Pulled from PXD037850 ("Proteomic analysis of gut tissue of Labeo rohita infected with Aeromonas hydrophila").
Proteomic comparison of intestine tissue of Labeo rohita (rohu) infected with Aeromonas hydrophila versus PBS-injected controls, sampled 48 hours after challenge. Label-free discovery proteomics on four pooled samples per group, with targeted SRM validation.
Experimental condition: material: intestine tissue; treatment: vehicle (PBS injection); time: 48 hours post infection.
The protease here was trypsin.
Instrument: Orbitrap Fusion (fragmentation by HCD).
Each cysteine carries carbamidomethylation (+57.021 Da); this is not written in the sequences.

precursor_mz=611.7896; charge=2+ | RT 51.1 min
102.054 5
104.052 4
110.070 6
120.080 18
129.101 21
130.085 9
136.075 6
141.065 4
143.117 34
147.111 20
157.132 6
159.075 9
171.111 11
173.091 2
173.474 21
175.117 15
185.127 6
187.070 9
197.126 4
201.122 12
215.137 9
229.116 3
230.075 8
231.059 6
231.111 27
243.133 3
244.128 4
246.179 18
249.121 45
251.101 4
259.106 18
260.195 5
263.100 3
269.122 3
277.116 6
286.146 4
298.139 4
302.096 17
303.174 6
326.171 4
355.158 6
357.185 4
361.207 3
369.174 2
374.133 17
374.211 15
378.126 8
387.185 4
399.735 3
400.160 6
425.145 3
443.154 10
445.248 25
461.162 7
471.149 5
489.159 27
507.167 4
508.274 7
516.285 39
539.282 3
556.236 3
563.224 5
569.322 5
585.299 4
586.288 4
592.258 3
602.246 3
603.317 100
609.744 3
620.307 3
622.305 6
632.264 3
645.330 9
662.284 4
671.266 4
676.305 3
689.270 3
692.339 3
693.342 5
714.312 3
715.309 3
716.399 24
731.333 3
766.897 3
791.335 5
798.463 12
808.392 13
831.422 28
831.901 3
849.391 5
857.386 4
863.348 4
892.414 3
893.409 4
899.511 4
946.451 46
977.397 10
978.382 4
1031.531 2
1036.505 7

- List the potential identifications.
  EFDDLSAAAQR
P(correct): 99%

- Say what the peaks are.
    102.054 a1
  120.080 imm F
  141.065 SA-H2O internal
  159.075 SA internal
  175.117 y1
  201.122 LS internal
  229.116 DL internal
  231.059 DD internal
  249.121 a2
  259.106 b2-H2O
  263.100 FD internal
  277.116 b2
  286.146 y2-NH3
  303.174 y2
  357.185 y3-NH3
  374.133 b3-H2O
  374.211 y3
  378.126 FDD internal
  387.185 DLSA internal
  445.248 y4
  489.159 b4-H2O
  507.167 b4
  516.285 y5
  585.299 y6-H2O
  586.288 y6-NH3
  602.246 b5-H2O
  603.317 y6
  689.270 b6-H2O
  716.399 y7
  831.422 y8
  946.451 y9

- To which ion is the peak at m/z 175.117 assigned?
  The ion observed at m/z 175.117 is y1. It represents the last residue (R), charge 1+.

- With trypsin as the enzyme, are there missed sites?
  No.

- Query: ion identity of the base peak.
  m/z 603.317 is y6: the last 6 residues (SAAAQR), charge 1+.

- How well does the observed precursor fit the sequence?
  m/z (calc) = 611.7886; error = +1.7 ppm.